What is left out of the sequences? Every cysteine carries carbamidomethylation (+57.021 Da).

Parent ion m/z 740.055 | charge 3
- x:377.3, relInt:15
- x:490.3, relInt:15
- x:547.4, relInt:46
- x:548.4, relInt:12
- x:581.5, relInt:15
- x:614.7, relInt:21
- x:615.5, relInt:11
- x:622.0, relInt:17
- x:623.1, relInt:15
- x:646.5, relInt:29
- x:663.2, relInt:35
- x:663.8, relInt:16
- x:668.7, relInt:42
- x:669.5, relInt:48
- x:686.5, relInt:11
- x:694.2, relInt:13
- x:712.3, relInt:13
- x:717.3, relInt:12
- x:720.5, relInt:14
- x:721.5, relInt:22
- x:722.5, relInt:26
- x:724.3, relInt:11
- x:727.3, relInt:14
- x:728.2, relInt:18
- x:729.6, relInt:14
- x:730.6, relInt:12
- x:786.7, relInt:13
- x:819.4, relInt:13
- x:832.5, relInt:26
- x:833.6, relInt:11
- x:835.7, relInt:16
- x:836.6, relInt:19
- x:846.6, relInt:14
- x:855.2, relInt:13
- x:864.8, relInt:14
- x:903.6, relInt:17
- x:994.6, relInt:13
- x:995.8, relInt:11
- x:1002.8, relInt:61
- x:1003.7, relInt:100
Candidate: VIPSIAYTEP(ox)EVAWVGLTEK (prob. 60%)
Neutral mass: 2217.143 Da
Identified fragments: 377.3 = y3; 490.3 = y4; 547.4 = y5; 548.4 = y5 isotope; 581.5 = b6; 646.5 = y6; 694.2 = b13++; 819.4 = y14++; 832.5 = y7; 833.6 = y7 isotope; 836.6 = b15++; 855.2 = y15++; 903.6 = y8; 1002.8 = y9; 1003.7 = y18++

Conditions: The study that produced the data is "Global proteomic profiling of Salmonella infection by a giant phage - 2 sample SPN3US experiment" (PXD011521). Proteins were digested with trypsin. The spectra were recorded on LTQ Orbitrap Velos. Fragments were measured at unit resolution, so match them within 0.5 m/z.